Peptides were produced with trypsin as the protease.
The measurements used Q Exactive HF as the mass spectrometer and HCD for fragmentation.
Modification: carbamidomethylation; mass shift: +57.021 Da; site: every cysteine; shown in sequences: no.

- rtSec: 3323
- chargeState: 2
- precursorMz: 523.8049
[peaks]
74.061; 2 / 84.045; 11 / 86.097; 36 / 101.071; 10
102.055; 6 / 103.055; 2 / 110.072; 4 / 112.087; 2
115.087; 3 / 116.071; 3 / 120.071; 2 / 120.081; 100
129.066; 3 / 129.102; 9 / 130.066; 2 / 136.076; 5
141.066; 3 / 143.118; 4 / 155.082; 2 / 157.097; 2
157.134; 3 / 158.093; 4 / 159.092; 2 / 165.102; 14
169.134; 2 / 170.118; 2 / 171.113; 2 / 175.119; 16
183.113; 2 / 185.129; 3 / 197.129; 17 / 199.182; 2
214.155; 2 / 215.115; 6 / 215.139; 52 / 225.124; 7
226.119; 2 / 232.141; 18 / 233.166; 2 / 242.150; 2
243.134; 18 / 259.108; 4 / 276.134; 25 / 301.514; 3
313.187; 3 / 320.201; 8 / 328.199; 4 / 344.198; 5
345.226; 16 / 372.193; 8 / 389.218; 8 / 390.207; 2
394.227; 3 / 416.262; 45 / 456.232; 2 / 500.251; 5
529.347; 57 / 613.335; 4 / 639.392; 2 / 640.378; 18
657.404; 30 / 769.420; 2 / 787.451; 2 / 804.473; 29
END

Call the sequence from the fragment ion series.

With a charge of 2+, the precursor at m/z 523.8049 amounts to 1045.595 Da as a neutral molecule.

y ions, from the C-terminus, starting at water plus a proton (19.018):
y1 175.119: +156.101 = R
y2 232.141: +57.022 = G
y3 345.226: +113.085 = L/I
y4 416.262: +71.036 = A
y5 529.347: +113.085 = L/I
y6 657.404: +128.057 = Q
y7 804.473: +147.069 = F
Subtract the last y ion from the whole peptide (MH+): 242.13 = a mass that would fit E + L/I, or K + N

Beginning at a proton (1.007), read the b ions from the N-terminus:
b2 243.134: +242.127 = a mass that would fit E + L/I, or K + N
b3 390.207: +147.073 = F

Reading, N- to C-terminus: {242.127}FQLALGR (unresolved stretches are given as masses). L is written for L/I.

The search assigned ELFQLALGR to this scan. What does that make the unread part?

- EL: calculated 242.127, observed 242.127
The peptide's calculated mass is 1045.592 Da.

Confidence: near certain
Ion assignments: y1 175.119, y2 232.141, y3 345.226, y4 416.262, y5 529.347, y6 657.404, y7 804.473, b2 243.134, b3 390.207, y1-NH3 158.093, y2-NH3 215.115, y3-NH3 328.199, y6-NH3 640.378, y7-NH3 787.451, y7-NH3(2+) 394.227, b2-H2O 225.124, b3-H2O 372.193, b4-H2O 500.251, b5-H2O 613.335, a1 102.055, a2 215.139, int LG-CO 143.118, int LA-CO 157.134, int LG 171.113, int LA 185.129, int QL-CO 214.155, int QL 242.150, int FQ 276.134, int QLA 313.187, int LFQ 389.218, imm. E-H2O 84.045, imm. L/I 86.097, imm. Q 101.071, imm. R-NH3 112.087, imm. F 120.081